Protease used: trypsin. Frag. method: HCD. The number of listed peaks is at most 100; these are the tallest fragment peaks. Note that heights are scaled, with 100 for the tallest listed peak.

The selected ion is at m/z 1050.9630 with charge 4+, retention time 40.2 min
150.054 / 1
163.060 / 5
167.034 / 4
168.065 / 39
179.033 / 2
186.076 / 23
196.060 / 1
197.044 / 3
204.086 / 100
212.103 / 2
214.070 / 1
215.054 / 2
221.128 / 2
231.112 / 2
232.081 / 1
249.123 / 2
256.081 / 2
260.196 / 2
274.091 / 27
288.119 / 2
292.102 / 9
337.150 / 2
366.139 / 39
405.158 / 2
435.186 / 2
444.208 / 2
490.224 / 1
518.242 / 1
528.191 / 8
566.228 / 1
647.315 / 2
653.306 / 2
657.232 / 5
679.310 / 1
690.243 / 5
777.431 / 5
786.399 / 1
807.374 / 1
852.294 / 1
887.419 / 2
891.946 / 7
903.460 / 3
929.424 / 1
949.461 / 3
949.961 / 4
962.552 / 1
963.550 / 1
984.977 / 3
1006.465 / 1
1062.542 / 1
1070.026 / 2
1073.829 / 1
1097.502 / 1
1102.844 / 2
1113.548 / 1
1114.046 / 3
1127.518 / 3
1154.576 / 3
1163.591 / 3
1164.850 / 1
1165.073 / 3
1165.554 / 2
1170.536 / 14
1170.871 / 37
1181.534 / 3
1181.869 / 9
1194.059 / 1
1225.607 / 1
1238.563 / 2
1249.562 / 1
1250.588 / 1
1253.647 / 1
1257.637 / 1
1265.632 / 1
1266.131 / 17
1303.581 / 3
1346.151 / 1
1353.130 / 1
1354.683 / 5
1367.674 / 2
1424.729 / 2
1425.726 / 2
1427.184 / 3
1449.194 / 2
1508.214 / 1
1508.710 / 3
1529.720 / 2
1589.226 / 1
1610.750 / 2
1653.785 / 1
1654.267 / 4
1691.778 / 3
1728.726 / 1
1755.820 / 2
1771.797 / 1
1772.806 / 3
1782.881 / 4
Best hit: FTADMLQNC(cam)SGLADPNFGFEEGKPC(cam)FIIK carrying about 892 Da of N-glycan of unsettled composition, taking the precursor as the M+2 isotope peak [strong, 90%]
Measured neutral mass: 4199.823 Da
Explained peaks: HexNAc oxonium at 204.086, HexHexNAc oxonium at 366.139, HexNAc-2H2O oxonium at 168.065, Y1+++ M+1 at 1170.871, HexNAc-H2O oxonium at 186.076, Y1+++ at 1170.536, Hex2HexNAc oxonium at 528.191, y15++ at 891.946, y6 at 777.431, y15 at 1782.881, y16++ M+1 at 949.961, y17++ at 984.977, y16++ at 949.461, y20++ M+1 at 1114.046, PN internal at 212.103, Y0+++ at 1102.844, EEGK internal at 444.208, PC(cam)F internal at 405.158, y27++ at 1529.720, y19++ at 1070.026, b4 at 435.186, b2 at 249.123, y12 M+1 at 1425.726, a2 at 221.128, TAD internal at 288.119, y12 at 1424.729, b2-H2O at 231.112, y2 at 260.196, PC(cam)FI internal at 518.242, y20++ at 1113.548, b6 at 679.310, b7 at 807.374, b5 at 566.228, y8 M+1 at 963.550, y22++ at 1250.588, y8 at 962.552, y13++ at 786.399